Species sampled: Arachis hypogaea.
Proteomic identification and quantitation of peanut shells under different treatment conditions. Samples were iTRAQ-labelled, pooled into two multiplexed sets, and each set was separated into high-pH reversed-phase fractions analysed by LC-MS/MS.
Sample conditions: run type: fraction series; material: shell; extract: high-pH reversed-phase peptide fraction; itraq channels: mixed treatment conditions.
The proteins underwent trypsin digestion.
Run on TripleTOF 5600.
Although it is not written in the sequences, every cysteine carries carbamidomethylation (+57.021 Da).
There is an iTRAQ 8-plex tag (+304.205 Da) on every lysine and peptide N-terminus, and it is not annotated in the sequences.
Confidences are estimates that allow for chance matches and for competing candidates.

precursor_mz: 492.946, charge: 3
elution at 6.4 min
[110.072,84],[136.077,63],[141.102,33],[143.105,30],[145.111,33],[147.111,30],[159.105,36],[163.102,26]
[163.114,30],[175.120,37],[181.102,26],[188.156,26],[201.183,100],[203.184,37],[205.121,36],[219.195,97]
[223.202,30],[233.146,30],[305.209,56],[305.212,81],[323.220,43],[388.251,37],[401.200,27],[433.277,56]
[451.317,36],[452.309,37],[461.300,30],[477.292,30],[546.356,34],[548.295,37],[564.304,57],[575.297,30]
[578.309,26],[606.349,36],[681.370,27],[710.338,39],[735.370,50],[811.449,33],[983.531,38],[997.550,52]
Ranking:
1. TAEEPPKP [fairly high, 90%]
Modified residues: only the fixed ones
Theoretical neutral mass: 1475.8445 Da
Explained intensity: 17%
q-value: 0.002
Species: Arachis hypogaea
Peak labels: whole tag = 305.21, b4 = 735.37, y3++ = 323.22, y6-NH3 = 983.53, b3 = 606.35, b2 = 477.29